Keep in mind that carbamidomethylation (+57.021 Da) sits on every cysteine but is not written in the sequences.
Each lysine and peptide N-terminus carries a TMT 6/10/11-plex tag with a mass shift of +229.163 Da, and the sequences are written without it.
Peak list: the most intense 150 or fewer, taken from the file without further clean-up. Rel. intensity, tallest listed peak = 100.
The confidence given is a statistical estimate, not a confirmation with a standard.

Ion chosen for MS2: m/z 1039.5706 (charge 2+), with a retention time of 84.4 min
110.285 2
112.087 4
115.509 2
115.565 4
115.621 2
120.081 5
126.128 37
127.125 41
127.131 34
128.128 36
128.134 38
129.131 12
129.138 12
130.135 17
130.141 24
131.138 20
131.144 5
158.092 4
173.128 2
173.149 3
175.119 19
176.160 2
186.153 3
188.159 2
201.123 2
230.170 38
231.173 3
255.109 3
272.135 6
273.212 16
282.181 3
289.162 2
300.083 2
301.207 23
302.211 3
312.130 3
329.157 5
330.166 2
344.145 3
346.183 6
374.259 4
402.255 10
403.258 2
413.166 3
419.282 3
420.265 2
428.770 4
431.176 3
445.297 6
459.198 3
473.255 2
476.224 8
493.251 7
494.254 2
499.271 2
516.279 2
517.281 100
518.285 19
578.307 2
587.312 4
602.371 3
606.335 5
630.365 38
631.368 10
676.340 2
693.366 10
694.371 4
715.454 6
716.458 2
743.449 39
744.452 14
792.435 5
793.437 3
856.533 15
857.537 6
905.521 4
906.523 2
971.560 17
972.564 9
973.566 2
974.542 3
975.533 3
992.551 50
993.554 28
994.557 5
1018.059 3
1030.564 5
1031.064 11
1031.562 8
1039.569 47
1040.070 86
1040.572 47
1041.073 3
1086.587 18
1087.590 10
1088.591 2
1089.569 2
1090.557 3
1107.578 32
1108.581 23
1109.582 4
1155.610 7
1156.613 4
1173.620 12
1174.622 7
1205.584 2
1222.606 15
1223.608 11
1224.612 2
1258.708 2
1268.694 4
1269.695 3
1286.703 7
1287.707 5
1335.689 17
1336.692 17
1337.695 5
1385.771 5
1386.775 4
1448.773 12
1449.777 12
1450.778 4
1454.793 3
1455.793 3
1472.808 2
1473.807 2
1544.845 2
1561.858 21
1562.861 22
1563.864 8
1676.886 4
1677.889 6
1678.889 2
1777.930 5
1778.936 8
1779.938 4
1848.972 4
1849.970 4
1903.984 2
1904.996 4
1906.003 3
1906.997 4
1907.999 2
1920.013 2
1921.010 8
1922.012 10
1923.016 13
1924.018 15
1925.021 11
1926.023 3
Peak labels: 175.119 y1; 289.162 y2; 346.183 y3; 493.251 y4; 606.335 y5; 693.366 y6; 792.435 y7; 905.521 y8; 992.551 y9; 1107.578 y10; 1222.606 y11; 1335.689 y12; 1448.773 y13; 1561.858 y14; 1676.886 y15; 1777.930 y16; 301.207 b1; 402.255 b2; 517.281 b3; 630.365 b4; 743.449 b5; 856.533 b6; 971.560 b7; 1086.587 b8; 1173.620 b9; 1286.703 b10; 1385.771 b11; 1472.808 b12; 158.092 y1-NH3; 272.135 y2-NH3; 329.157 y3-NH3; 476.224 y4-NH3; 676.340 y6-NH3; 974.542 y9-H2O; 975.533 y9-NH3; 1089.569 y10-H2O; 1090.557 y10-NH3; 1205.584 y11-NH3; 499.271 b3-H2O; 1155.610 b9-H2O; 1268.694 b10-H2O; 1454.793 b12-H2O; 273.212 a1; 374.259 a2; 602.371 a4; 715.454 a5; 1258.708 a10; 1030.564 precursor-H2O++; 1031.064 precursor-NH3++; 1039.569 precursor++; 173.128 int(SL-CO); 201.123 int(SL); 330.166 int(TDL); 344.145 int(LDD); 431.176 int(LDDS); 112.087 immonium R-NH3; 120.081 immonium F; 230.170 tag ion; 126.128 reporter; 127.125 reporter; 127.131 reporter; 128.128 reporter; 128.134 reporter; 129.131 reporter; 129.138 reporter; 130.135 reporter; 130.141 reporter; 131.138 reporter; 131.144 reporter; 231.173 tag ion isotope; 302.211 b1 isotope; 403.258 b2 isotope; 494.254 y4 isotope; 518.285 b3 isotope; 631.368 b4 isotope; 694.371 y6 isotope; 716.458 a5 isotope; 744.452 b5 isotope; 793.437 y7 isotope; 857.537 b6 isotope; 906.523 y8 isotope; 972.564 b7 isotope; 973.566 b7 2nd isotope; 993.554 y9 isotope; 994.557 y9 2nd isotope; 1031.562 precursor-NH3++ isotope; 1040.070 precursor++ isotope; 1040.572 precursor++ 2nd isotope; 1041.073 precursor++ 3rd isotope; 1087.590 b8 isotope; 1088.591 b8 2nd isotope; 1108.581 y10 isotope; 1109.582 y10 2nd isotope; 1156.613 b9-H2O isotope; 1174.622 b9 isotope; 1223.608 y11 isotope; 1224.612 y11 2nd isotope; 1269.695 b10-H2O isotope; 1287.707 b10 isotope; 1336.692 y12 isotope; 1337.695 y12 2nd isotope; 1386.775 b11 isotope; 1449.777 y13 isotope; 1450.778 y13 2nd isotope; 1455.793 b12-H2O isotope; 1473.807 b12 isotope; 1562.861 y14 isotope; 1563.864 y14 2nd isotope; 1677.889 y15 isotope; 1678.889 y15 2nd isotope; 1778.936 y16 isotope; 1779.938 y16 2nd isotope
Putative peptide: ATDLLLDDSLVSLFGNR
Probability: 0.99
Theoretical neutral mass: 2077.1258 Da
Mass error: +0.4 ppm
Backbone bonds with an ion: 16 of 16
From protein: Peroxiredoxin-5, mitochondrial (Prdx5, P99029)
Location: 156-172
Protein's organism: Mus musculus
Observed mass: 2077.127 Da
Residues the ladder does not order: none

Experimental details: The sample material stems from Mus musculus. Conditions of this sample: strain: C57BL/6N; sex: male and female mixed in TMT set. The protease here was trypsin. Mass spectrometer: Orbitrap Exploris 240. Fragmentation method: HCD.